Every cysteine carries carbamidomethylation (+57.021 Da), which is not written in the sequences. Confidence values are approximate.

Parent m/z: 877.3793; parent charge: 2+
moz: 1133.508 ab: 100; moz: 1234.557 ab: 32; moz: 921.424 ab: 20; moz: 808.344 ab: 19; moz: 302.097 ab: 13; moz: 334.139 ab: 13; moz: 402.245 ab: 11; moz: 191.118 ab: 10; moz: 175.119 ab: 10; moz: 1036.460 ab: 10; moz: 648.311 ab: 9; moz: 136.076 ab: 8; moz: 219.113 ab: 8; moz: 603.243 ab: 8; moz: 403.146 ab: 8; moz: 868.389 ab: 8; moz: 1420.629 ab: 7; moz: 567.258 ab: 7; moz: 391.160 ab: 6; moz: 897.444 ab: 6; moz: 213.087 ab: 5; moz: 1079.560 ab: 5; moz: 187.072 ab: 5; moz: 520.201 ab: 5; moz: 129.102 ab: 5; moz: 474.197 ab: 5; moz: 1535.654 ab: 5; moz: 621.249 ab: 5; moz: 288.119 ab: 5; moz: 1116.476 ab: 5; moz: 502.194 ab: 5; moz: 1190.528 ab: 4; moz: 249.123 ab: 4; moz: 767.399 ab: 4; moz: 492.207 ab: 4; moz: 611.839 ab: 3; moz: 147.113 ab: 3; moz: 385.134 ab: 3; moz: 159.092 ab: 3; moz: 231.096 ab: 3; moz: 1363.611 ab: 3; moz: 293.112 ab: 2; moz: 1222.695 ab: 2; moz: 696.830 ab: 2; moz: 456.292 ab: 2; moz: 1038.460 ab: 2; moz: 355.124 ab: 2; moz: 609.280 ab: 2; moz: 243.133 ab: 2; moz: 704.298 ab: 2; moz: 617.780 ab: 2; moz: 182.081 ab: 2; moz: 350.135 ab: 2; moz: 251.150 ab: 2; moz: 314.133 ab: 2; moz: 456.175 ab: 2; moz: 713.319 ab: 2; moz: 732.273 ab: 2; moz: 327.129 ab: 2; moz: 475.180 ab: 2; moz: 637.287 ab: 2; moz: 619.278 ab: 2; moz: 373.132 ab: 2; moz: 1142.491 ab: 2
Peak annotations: 175.119 [y1]; 402.245 [y3]; 648.311 [y5]; 808.344 [y6]; 921.424 [y7]; 1036.460 [y8]; 1133.508 [y9]; 567.258 [y9^2]; 1234.557 [y10]; 617.780 [y10^2]; 1363.611 [y11]; 1420.629 [y12]; 1535.654 [y13]; 219.113 [b2]; 334.139 [b3]; 391.160 [b4]; 520.201 [b5]; 621.249 [b6]; 1116.476 [y9-NH3]; 609.280 [y10-NH3^2]; 502.194 [b5-H2O]; 603.243 [b6-H2O]; 191.118 [a2]; 492.207 [a5]; 868.389 [precursor-H2O^2]; 187.072 [int. AD]; 213.087 [int. PD]; 231.096 [int. ET]; 288.119 [int. GET]; 302.097 [int. DGE]; 314.133 [int. TPD]; 373.132 [int. ADGE]; 403.146 [int. DGET]; 732.273 [int. PDICMD]
Call: FADGETPDICMDNIR
Estimated confidence: 99%
Molecular formula: C72H112N20O27S2
Mass error: -0.4 ppm
Share of listed intensity explained: 80%
Bonds covered: 11 of 14
Protein's organism: Homo sapiens
Neutral mass: 1752.744 Da
Stretches of unproven order: F1-A2, M11-D12, N13-I14

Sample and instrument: The origin of the sample is Homo sapiens. The spectra were recorded with HCD fragmentation.